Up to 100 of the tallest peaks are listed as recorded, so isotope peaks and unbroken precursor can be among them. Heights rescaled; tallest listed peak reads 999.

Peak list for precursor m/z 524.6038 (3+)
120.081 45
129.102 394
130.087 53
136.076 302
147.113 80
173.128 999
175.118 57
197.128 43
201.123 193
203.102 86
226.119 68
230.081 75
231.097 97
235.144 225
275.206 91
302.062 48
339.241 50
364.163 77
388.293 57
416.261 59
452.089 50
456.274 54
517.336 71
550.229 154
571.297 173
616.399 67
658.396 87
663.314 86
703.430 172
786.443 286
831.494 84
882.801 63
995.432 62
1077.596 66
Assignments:
- 147.113: y1
- 275.206: y2
- 388.293: y3
- 517.336: y4
- 616.399: y5
- 703.430: y6
- 831.494: y7
- 571.297: y9++
- 201.123: b2
- 129.102: y1-H2O
- 130.087: y1-NH3
- 1077.596: y9-CH4SO
- 173.128: a2
- 203.102: TE-CO internal
- 231.097: TE internal
- 136.076: Y immonium
Sequence: SLTEYM[+15.9949]QSVELKK (confidence 99%)
Modifications: oxidation on M6
Formula: C68H114N16O24S
Explained intensity: 65%
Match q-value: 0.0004
Species: Homo sapiens
Order not shown by the fragments: S1-L2, T3-E4, Y5-M6

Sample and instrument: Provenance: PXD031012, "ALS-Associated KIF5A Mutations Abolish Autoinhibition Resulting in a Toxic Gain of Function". Organism: Homo sapiens. Sample conditions: strain: SK-N-AS; material: cell lysate; treatment: anti-V5 immunoprecipitation; time: 24 h after transfection; extract: V5 immunoprecipitate eluate; method: nanoLC C18, positive mode, DDA, Q Exactive. Peptides were produced with trypsin as the protease.